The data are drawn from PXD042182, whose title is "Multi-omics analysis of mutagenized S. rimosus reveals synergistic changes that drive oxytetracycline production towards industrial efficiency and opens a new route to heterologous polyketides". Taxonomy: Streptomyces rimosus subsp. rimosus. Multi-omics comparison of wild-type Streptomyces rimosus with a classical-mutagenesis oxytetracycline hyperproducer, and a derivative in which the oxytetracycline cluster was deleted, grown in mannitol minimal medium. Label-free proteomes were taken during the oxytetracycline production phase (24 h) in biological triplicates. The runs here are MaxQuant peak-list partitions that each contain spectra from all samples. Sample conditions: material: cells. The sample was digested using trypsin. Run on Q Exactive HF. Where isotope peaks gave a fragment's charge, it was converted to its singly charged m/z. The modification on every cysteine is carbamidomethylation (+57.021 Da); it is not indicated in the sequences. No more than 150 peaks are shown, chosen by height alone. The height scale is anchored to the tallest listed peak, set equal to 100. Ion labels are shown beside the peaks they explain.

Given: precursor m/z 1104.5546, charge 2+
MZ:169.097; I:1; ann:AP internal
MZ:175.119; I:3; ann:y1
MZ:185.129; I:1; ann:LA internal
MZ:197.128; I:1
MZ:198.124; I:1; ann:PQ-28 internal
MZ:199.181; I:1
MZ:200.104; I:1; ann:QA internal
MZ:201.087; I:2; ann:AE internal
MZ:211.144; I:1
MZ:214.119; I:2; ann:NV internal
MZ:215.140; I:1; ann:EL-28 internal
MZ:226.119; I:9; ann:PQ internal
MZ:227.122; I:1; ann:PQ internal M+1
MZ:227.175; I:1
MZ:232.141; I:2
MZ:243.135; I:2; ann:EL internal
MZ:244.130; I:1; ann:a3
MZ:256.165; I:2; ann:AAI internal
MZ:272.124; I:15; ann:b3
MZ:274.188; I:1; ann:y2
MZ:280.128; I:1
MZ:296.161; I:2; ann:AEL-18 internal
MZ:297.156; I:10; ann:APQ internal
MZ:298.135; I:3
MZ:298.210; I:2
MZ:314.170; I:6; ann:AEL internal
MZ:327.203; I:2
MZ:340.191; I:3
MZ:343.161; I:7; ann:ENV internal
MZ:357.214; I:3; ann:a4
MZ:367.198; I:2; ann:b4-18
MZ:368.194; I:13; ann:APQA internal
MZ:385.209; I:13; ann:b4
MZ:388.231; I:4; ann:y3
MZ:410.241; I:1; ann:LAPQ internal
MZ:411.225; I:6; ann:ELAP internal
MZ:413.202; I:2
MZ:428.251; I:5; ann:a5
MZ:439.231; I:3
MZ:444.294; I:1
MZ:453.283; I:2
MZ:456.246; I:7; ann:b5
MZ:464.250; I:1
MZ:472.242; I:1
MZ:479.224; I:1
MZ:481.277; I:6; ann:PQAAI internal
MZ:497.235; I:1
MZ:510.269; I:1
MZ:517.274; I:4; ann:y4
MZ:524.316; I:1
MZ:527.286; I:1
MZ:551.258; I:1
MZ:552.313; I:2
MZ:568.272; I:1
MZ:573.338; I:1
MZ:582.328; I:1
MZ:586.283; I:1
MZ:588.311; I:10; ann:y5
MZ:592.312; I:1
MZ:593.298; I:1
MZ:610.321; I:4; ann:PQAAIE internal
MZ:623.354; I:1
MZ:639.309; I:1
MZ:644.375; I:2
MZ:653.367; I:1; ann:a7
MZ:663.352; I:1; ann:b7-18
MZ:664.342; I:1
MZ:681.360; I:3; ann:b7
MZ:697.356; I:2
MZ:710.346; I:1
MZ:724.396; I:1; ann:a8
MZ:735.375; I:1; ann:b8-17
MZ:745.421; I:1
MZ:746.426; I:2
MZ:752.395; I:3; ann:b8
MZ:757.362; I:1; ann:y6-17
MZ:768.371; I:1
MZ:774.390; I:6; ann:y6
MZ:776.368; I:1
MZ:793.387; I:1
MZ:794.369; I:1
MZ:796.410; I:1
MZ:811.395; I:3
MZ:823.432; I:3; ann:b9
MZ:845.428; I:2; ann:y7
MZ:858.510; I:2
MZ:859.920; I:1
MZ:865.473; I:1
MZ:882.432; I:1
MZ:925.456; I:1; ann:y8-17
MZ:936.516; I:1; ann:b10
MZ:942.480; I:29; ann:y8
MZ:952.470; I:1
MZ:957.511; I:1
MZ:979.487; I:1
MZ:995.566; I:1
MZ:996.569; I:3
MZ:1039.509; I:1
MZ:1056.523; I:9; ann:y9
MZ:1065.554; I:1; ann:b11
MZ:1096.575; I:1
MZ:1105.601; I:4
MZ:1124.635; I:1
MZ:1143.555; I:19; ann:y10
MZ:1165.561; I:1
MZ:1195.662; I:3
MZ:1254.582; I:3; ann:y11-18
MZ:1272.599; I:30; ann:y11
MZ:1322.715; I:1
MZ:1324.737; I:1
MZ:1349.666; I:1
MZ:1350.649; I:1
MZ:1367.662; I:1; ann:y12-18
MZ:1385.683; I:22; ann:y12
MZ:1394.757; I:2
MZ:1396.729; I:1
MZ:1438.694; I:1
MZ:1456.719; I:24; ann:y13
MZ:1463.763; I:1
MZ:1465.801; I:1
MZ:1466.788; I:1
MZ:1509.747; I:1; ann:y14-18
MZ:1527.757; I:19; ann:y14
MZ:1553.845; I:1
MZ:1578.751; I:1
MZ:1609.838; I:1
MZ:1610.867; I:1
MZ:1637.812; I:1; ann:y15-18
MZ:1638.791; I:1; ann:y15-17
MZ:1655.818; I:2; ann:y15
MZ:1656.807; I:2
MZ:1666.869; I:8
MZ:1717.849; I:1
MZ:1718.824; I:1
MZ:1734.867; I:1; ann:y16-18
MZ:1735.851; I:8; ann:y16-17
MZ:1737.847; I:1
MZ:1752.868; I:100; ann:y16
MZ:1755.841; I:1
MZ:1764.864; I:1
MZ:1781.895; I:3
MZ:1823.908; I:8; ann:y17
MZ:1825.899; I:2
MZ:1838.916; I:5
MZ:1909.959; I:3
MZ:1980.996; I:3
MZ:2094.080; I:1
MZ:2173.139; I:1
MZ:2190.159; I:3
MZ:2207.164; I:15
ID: AAELAPQAAIESNPAWAENVR (confidence 99%)
Mods: none
Theoretical neutral mass: 2207.0971 Da
Precursor mass error: -1.1 ppm
Matched intensity: 77%
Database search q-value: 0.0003
Source protein: NAD(P)H dehydrogenase (Quinone) (SRIMR7_17385, A0ABY3Z0U8)
Protein positions: 55-75
Protein's organism: Streptomyces rimosus
Stretches of unproven order: A1-E3